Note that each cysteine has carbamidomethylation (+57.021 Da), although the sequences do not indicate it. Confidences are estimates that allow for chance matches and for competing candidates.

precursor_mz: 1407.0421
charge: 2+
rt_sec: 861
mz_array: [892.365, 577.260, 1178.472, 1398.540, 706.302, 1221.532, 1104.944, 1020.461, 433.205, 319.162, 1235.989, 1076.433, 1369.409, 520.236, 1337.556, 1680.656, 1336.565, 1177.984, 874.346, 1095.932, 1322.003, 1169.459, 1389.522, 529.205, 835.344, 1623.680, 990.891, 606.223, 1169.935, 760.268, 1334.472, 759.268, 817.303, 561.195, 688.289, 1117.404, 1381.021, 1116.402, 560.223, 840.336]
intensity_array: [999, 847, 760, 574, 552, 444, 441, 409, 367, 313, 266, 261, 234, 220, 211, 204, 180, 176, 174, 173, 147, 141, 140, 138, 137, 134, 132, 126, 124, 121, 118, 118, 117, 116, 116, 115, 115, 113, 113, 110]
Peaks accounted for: 319.162 [y3], 433.205 [y4], 520.236 [y5], 577.260 [y6], 706.302 [y7], 835.344 [y8], 892.365 [y9], 1020.461 [y10], 1221.532 [y12], 1336.565 [y13], 840.336 [y18++], 1177.984 [y27++], 606.223 [b6], 688.289 [y7-H2O], 874.346 [y9-H2O], 1095.932 [y26-NH3++], 1169.459 [y27-NH3++], 759.268 [b9-H2O], 1116.402 [b14-H2O], 1398.540 [prec-NH3++], 1117.404 [b14-H2O 13C]
Suggested sequence: GNGDDFGGGGGGGEGGGGDDSNKGEEGSNGDK
Est. probability: 90%
Monoisotopic mass: 2812.0677 Da
Backbone bonds with an ion: 13 of 31
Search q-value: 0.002
Protein match: Protein FATTY ACID EXPORT 2, chloroplastic (KIW84_040727, A0A9D5AQ56)
Order not fixed by the main ion series: G1-D5, G7-E14, G15-D19, S21-N22, G30-K32

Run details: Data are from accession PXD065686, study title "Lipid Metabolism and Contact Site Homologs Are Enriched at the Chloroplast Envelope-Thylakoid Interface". The sample was prepared from Lathyrus oleraceus. The sample: material: chloroplast membrane fraction; extract: sucrose gradient membrane fraction, in-gel tryptic digest. Protein cleavage by trypsin. The instrument was Orbitrap Eclipse.